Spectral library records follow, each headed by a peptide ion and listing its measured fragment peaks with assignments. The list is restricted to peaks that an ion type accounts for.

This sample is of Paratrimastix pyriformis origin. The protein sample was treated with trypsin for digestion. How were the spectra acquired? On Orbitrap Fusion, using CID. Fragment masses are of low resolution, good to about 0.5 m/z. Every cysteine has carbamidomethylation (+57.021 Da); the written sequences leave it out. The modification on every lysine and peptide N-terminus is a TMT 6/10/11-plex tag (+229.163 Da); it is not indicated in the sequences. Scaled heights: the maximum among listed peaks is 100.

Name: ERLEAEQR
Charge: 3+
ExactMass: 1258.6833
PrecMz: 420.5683
mzs: [175.21, 258.34, 285.23, 286.20, 303.25, 359.23, 379.27, 432.34, 451.27, 479.40, 503.27, 504.37, 543.47, 745.31]
intensities: [5, 9, 4, 4, 43, 3, 17, 5, 4, 100, 14, 3, 24, 3]
ion: ["y1", "b2²⁺", "y2-H2O", "y2-NH3", "y2", "b1", "b4²⁺", "y3", "y7²⁺", "b6²⁺", "y4", "y4 13C", "b7²⁺", "y6"]
Conf.: high, 99%